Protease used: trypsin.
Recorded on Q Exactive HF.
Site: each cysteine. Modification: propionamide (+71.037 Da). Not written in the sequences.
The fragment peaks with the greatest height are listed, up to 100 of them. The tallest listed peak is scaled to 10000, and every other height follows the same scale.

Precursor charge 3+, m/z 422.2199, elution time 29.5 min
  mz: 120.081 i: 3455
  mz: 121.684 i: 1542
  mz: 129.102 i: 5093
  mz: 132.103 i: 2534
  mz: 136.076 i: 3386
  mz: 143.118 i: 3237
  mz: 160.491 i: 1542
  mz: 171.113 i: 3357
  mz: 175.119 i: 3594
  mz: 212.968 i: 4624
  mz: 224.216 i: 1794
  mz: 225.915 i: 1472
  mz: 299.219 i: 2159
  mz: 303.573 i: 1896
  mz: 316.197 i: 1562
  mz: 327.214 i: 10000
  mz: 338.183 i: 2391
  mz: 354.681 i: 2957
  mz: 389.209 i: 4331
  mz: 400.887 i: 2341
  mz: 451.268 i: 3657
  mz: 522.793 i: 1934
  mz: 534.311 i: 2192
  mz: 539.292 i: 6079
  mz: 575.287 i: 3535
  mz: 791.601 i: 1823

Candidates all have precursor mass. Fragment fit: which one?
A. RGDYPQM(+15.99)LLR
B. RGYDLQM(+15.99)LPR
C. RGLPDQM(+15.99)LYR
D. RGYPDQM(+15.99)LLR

(C)

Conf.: 99%
Assignments: 136.076 is immonium Y | 175.119 is y1+ | 299.219 is a3+ | 327.214 is b3+ | 338.183 is y2+ | 400.887 is parent-CH4SO+++ | 451.268 is y3+ | 539.292 is b5+